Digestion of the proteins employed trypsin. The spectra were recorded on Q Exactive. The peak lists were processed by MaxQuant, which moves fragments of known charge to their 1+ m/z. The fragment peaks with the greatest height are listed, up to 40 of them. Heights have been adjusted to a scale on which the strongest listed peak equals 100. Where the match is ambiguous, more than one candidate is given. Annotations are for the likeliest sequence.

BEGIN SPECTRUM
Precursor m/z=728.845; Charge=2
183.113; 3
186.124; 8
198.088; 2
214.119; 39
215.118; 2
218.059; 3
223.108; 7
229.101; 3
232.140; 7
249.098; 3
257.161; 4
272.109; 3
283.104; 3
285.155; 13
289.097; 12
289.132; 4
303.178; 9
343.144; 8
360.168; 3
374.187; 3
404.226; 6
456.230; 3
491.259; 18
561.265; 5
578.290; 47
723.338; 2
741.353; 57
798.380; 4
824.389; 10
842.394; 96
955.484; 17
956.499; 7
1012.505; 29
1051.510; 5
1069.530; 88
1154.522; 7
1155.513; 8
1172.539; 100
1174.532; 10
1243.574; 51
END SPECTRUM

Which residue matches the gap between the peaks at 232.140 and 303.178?
Here the gap is 71.038, a match for alanine (A) with its residue mass of 71.037.

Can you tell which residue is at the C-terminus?
Arginine, written R.

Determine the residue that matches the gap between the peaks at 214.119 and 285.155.
With a residue mass of 71.037, alanine (A) matches the gap of 71.036.

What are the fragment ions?
y2 +GR (232.14) | y3 +A (303.18) | y4 +T (404.23) | y5 +S (491.26) | y6 +S (578.29) | y7 +Y (741.35) | y8 +T (842.39) | y9 +L (955.48) | y10 +G (1012.51) | y11 +G (1069.53) | y12 +C (1172.54) | y13 +A (1243.57) | b3 +GGV (214.12) | b4 +A (285.16) | b13 (1154.52) | y6-NH3 (561.27) | y7-H2O (723.34) | y8-H2O (824.39) | y11-H2O (1051.51) | y12-NH3 (1155.51) | a3 (186.12) | a4 (257.16) | internal CGG (218.06) | internal ACGG (289.10)

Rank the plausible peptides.
GGVACGGLTYSSTAGR
Conf.: 0.99

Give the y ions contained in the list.
y2, y3, y4, y5, y6, y7, y8, y9, y10, y11, y12 and y13.